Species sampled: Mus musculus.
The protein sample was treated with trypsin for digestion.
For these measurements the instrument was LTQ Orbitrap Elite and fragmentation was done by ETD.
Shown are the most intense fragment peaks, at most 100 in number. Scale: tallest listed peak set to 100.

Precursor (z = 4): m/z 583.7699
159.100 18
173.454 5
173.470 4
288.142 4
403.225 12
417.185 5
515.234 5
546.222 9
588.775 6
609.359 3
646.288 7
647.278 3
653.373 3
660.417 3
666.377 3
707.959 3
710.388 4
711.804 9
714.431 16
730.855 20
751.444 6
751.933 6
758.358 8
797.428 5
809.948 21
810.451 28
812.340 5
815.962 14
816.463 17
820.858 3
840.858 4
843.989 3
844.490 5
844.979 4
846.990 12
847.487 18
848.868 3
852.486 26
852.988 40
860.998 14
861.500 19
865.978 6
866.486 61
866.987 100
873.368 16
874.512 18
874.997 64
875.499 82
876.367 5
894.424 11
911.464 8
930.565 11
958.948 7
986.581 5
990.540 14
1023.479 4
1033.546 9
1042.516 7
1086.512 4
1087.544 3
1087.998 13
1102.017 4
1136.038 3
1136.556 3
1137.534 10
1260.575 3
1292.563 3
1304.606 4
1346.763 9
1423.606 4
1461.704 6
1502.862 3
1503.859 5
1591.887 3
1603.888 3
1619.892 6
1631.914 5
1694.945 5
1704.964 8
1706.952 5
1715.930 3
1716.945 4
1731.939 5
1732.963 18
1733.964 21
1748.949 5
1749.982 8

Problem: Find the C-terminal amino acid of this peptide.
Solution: That is arginine (R).

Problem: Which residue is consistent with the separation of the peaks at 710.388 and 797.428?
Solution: A residue mass of 87.032, that of serine (S), matches the observed gap of 87.040.

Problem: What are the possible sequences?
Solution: DGPPLRGSNMDFREPTEEER
Chance of being right: 0.99

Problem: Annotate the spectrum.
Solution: 159.100 = z1 | 288.142 = z2 | 417.185 = z3 | 546.222 = z4 | 647.278 = z5 | 873.368 = z7 | 515.234 = z8^2+ | 588.775 = z9^2+ | 646.288 = z10^2+ | 711.804 = z11^2+ | 812.340 = z13^2+ | 840.858 = z14^2+ | 653.373 = c6 | 710.388 = c7 | 797.428 = c8 | 911.464 = c9 | 1042.516 = c10 | 1304.606 = c12 | 730.855 = c13^2+ | 894.424 = c16^2+ | 958.948 = c17^2+ | 1023.479 = c18^2+ | 1087.998 = c19^2+ | 1423.606 = z11+H

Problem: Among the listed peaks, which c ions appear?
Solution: c6, c7, c8, c9, c10, c12, c13, c16, c17, c18 and c19.